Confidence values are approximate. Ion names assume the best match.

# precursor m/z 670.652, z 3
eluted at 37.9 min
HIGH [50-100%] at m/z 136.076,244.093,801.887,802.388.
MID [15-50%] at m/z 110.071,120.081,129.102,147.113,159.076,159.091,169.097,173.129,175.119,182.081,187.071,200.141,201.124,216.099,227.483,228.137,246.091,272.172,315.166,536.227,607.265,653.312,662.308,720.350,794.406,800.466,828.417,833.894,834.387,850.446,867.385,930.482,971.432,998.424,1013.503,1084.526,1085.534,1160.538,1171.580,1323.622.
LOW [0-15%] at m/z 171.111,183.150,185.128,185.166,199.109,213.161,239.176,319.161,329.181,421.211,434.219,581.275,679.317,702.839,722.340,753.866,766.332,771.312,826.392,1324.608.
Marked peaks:
* 136.08 = imm. Y
* 246.09 = b2
* 175.12 = y1
* 110.07 = imm. H
* 1160.54 = y11
* 662.31 = y12(2+)
* 315.17 = int. NLS
* 653.31 = y12-H2O(2+)
* 828.42 = y7
* 1085.53 = y10-H2O
* 1323.62 = y12
* 434.22 = y3
* 329.18 = int. LSQ
* 826.39 = y15(2+)
* 421.21 = int. LYGS
Top candidate: MNLSQLYGSSTSGHIVC(cam)R [0.90]
PTMs: carbamidomethylation on C17; Calculated monoisotopic mass: 2008.9459 Da; Backbone bonds with an ion: 7 of 17; Residues whose order the peaks leave open: M1-N2, S4-L6, G8-T11, S12-I15, V16-C17

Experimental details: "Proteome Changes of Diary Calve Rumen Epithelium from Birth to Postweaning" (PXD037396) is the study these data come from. The origin of the sample is Bos taurus. Sample details: strain: Holstein; material: rumen epithelium. Enzyme used for proteolysis: trypsin. Acquisition: HCD on Q Exactive HF.